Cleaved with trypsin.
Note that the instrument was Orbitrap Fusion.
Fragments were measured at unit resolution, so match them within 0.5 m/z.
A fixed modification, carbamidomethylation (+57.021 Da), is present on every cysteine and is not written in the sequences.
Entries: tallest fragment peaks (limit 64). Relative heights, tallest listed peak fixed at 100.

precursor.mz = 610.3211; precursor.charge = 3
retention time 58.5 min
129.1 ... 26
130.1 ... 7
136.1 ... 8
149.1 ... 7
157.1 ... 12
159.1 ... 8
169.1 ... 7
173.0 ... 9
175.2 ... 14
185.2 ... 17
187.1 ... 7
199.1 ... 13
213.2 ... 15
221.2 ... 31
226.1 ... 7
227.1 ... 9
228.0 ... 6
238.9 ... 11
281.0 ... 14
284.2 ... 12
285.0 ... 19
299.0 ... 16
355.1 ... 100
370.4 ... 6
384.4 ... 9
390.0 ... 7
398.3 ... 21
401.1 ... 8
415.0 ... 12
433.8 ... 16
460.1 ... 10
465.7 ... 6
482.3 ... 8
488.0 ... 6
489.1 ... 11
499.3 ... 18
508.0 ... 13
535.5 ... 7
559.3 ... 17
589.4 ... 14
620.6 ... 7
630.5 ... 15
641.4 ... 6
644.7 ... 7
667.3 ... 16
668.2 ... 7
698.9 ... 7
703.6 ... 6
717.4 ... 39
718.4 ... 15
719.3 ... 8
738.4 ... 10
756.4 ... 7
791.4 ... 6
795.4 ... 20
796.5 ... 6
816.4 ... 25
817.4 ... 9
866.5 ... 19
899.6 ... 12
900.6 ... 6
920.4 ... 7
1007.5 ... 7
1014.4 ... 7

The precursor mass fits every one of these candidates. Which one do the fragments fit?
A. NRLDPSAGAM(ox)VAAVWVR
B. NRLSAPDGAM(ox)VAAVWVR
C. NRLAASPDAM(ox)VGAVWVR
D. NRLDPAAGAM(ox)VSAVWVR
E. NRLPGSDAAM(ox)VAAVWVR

NRLDPAAGAM(ox)VSAVWVR, labeled D.

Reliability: confident, 99%
Ions assigned: 136.1 -> b2²⁺, 157.1 -> y1-H2O, 159.1 -> imm. W, 175.2 -> y1, 384.4 -> b3, 398.3 -> b8²⁺, 433.8 -> b9²⁺, 460.1 -> y3, 482.3 -> y8²⁺ or b4-NH3, 499.3 -> b4, 559.3 -> y4, 630.5 -> y5, 667.3 -> b6, 668.2 -> b6+i, 717.4 -> y6, 718.4 -> y6+i, 738.4 -> b7, 795.4 -> b8, 796.5 -> b8+i, 816.4 -> y7, 817.4 -> y7+i, 866.5 -> b9